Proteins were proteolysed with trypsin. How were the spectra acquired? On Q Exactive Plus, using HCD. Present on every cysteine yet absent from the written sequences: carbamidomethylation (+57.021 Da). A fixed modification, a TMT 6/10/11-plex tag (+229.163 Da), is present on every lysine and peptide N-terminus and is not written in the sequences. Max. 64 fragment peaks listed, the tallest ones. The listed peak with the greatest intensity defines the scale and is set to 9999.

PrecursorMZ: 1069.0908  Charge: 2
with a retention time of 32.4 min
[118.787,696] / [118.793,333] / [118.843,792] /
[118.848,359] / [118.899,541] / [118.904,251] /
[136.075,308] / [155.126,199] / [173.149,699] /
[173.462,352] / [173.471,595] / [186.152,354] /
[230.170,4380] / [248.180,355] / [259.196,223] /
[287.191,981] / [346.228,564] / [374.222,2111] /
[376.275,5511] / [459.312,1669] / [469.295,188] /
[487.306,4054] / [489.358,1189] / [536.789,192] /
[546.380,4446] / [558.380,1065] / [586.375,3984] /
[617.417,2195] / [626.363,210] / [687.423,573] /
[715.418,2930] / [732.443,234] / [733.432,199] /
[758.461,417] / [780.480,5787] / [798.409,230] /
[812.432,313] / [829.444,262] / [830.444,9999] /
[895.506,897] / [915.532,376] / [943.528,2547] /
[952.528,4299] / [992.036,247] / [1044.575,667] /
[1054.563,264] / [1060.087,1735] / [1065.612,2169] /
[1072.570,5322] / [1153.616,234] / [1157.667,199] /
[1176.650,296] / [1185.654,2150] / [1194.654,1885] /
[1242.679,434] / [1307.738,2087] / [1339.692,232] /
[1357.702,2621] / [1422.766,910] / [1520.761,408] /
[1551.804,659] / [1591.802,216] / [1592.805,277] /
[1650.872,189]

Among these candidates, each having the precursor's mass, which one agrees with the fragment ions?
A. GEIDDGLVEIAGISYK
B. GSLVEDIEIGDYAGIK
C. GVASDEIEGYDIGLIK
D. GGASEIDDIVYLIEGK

(B)
Series b and y, matched ions: 3 for A, 26 for B, 3 for C and 2 for D.

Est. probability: 0.99
Fragment ions: {"830.444": "b6", "780.480": "y5", "376.275": "y1", "1072.570": "b8", "546.380": "y3", "230.170": "intact tag", "952.528": "y7", "487.306": "b3", "586.375": "b4", "715.418": "b5", "1357.702": "b11", "943.528": "b7", "617.417": "y4", "1065.612": "y8", "1185.654": "b9", "374.222": "b2", "1307.738": "y10", "1194.654": "y9", "1060.087": "prec-H2O++", "459.312": "a3", "489.358": "y2", "558.380": "a4", "287.191": "b1", "1422.766": "y11", "895.506": "y6", "1044.575": "a8", "1551.804": "y12", "687.423": "a5", "346.228": "a2", "1242.679": "b10", "1520.761": "b12", "915.532": "a7", "812.432": "b6-H2O", "136.075": "imm. Y", "1176.650": "y9-H2O", "1592.805": "b13 isotope", "1054.563": "b8-H2O", "1339.692": "b11-H2O", "259.196": "a1", "1591.802": "b13", "1157.667": "a9", "1650.872": "y13", "469.295": "b3-H2O"}